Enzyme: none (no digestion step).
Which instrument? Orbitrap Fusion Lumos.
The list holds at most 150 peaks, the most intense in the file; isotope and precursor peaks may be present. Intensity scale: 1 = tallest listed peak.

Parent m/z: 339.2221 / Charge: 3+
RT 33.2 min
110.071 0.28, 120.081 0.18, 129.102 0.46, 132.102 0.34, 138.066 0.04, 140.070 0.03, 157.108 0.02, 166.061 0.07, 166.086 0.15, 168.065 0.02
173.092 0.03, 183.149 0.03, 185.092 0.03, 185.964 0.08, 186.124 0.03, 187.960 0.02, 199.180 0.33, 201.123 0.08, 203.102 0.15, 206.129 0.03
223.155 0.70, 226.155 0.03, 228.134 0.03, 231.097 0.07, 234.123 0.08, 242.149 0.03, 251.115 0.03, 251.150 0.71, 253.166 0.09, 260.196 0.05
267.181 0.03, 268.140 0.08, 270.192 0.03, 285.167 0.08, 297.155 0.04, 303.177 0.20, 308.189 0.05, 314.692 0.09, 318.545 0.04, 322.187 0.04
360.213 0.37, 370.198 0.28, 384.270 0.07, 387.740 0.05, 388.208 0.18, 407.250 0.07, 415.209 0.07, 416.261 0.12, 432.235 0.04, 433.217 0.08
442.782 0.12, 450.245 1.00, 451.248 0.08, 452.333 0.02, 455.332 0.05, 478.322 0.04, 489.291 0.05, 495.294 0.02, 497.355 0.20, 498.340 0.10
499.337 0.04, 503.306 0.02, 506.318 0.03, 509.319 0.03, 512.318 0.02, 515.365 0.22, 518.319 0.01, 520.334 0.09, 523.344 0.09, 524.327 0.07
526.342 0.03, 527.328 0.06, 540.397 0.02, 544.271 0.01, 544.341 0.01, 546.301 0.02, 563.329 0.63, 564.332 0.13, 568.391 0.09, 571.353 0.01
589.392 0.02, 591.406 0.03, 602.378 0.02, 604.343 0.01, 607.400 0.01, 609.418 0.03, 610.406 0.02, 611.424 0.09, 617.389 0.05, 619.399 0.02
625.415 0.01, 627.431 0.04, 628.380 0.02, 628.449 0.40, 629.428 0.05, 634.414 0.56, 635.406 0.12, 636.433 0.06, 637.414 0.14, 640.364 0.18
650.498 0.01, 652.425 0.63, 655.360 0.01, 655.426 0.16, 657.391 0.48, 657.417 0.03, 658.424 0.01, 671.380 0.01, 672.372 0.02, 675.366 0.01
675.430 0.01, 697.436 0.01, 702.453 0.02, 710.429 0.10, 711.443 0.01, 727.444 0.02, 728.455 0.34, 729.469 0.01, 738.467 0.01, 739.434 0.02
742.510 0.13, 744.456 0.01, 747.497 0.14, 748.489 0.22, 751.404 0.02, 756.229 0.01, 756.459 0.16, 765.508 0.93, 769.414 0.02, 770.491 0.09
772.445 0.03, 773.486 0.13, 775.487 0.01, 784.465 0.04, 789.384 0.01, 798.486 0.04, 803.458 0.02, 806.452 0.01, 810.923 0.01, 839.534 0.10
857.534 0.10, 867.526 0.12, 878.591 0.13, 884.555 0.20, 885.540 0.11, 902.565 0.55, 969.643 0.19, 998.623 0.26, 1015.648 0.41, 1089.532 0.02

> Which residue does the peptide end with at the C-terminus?
It is leucine or isoleucine (L/I).

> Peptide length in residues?
8 residues.

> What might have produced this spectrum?
HLHLRVKL, almost certain

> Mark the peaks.
| m/z | ion |
|---|---|
| 132.102 | y1+ |
| 260.196 | y2+ |
| 515.365 | y4+ |
| 628.449 | y5+ |
| 765.508 | y6+ |
| 878.591 | y7+ |
| 251.150 | b2+ |
| 388.208 | b3+ |
| 657.391 | b5+ |
| 756.459 | b6+ |
| 884.555 | b7+ |
| 442.782 | b7++ |
| 497.355 | y4-H2O+ |
| 498.340 | y4-NH3+ |
| 611.424 | y5-NH3+ |
| 370.198 | b3-H2O+ |
| 640.364 | b5-NH3+ |
| 739.434 | b6-NH3+ |
| 867.526 | b7-NH3+ |
| 223.155 | a2+ |
| 360.213 | a3+ |
| 1015.648 | prec+ |
| 384.270 | int(RVK) |
| 407.250 | int(HLR) |
| 506.318 | int(HLRV) |
| 520.334 | int(LHLR) |
| 110.071 | imm(H) |

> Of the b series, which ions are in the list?
b2, b3, b5, b6 and b7.

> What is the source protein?
FERM, ARHGEF and pleckstrin domain-containing protein 2 (FARP2, O94887), residues 43 to 50.

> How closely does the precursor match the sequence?
The error is -0.6 ppm relative to the theoretical m/z of 339.2223.